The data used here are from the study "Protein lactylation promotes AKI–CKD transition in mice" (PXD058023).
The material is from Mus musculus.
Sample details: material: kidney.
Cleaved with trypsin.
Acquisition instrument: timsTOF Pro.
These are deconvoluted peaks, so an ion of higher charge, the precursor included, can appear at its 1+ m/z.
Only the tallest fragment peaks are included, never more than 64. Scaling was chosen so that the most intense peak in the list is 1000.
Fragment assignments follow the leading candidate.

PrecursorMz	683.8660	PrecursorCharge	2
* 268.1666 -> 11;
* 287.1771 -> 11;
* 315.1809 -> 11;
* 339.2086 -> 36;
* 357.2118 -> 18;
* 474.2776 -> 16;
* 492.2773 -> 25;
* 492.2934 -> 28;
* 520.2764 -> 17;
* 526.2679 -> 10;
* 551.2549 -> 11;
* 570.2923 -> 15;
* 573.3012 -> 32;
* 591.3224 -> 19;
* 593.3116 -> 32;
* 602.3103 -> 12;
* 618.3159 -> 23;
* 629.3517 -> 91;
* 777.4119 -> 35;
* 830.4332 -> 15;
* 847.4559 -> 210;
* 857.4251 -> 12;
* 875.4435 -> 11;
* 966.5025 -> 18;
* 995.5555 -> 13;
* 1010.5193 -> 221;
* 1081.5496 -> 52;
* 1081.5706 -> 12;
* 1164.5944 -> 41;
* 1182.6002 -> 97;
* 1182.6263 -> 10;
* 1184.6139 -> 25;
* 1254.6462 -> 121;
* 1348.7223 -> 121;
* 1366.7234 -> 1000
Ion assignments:
- 268.17: b3-H2O
- 339.21: b4-H2O
- 357.21: b4
- 492.29: y4
- 520.28: b5
- 573.30: b6-H2O
- 591.32: b6
- 618.32: y11-H2O²⁺
- 629.35: y5
- 830.43: y7-NH3
- 847.46: y7
- 857.43: b8-H2O
- 875.44: b8
- 1010.52: y8
- 1081.55: y9
- 1164.59: y10-H2O
- 1182.60: y10
- 1366.72: prec
Likeliest peptide: LATAYAFHFLGR
Reliability: confident
Other contenders: none found
Mods: none
Molecular formula: C66H95N17O15
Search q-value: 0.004
Cleavage: one end was not made by the enzyme
Order not fixed by the main ion series: L1-A2, F9-R12